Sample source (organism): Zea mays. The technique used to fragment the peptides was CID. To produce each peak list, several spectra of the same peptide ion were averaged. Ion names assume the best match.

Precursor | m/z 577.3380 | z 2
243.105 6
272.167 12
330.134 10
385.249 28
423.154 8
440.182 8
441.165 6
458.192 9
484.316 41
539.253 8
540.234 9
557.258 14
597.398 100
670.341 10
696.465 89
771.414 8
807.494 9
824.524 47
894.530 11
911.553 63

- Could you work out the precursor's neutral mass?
  1152.661 Da, where the mass equals 2 times (m/z − 1.00728).

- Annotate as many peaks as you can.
  272.167 → y2+
385.249 → y3+
484.316 → y4+
597.398 → y5+
696.465 → y6+
824.524 → y7+
911.553 → y8+
243.105 → b3+
330.134 → b4+
458.192 → b5+
557.258 → b6+
670.341 → b7+
807.494 → y7-NH3+
894.530 → y8-NH3+
440.182 → b5-H2O+
441.165 → b5-NH3+
539.253 → b6-H2O+
540.234 → b6-NH3+

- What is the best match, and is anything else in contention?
  GGQSQVIVLPR
How sure: 99%

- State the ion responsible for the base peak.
  Peak m/z 597.398 -> y5+: the last 5 residues (IVLPR), charge 1+.

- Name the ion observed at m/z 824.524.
  Ion y7+ is the peak at m/z 824.524: the last 7 residues (QVIVLPR), charge 1+.

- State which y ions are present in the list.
  y2, y3, y4, y5, y6, y7 and y8.

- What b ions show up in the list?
  b3, b4, b5, b6 and b7.